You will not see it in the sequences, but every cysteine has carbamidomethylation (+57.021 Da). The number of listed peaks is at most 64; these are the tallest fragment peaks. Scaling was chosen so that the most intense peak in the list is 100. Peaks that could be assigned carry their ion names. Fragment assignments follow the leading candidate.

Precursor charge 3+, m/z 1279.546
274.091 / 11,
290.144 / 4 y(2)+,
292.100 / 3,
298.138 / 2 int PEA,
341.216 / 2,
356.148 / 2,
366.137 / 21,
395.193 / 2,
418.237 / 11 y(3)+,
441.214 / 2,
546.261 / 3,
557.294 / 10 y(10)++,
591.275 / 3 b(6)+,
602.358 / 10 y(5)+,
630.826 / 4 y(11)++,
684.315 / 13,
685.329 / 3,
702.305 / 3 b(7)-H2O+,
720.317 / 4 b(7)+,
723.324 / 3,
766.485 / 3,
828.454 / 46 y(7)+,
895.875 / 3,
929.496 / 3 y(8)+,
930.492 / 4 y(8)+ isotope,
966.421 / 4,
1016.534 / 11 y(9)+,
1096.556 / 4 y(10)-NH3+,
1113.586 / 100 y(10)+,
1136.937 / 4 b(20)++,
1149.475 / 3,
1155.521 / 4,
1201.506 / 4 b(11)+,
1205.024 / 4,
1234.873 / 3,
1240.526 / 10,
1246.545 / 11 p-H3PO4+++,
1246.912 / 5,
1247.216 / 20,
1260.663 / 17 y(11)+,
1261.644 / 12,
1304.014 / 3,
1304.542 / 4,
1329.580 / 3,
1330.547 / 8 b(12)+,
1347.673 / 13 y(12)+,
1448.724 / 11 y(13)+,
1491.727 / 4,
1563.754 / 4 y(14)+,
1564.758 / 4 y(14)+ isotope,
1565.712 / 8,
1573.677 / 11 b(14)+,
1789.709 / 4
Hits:
1. GFADSLEQTN(deam)HEKDS(ph)ESSNDDTSFPSTPEAIKDR isolated at M+1 (0.25)
2. GFADSLEQTNHEKDSESS(ph)NDDTSFPSTPEAIKDR isolated at M+2 (0.15)
3. GFADSLEQTNHEKDS(ph)ESSNDDTSFPSTPEAIKDR isolated at M+2 (0.15)
4. GFADSLEQTNHEKDSES(ph)SNDDTSFPSTPEAIKDR isolated at M+2 (0.15)
5. something else (0.30)

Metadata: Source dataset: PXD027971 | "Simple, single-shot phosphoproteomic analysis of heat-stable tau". Species listed for the study: Macaca mulatta and Rattus norvegicus. Sample conditions: material: dorsolateral prefrontal cortex; time: 19.5 years of age; age group: aged, low tau phosphorylation; extract: heat-stable fraction, TiO2 phosphopeptide enrichment. Proteolytic enzyme: trypsin. Acquisition was done on Q Exactive.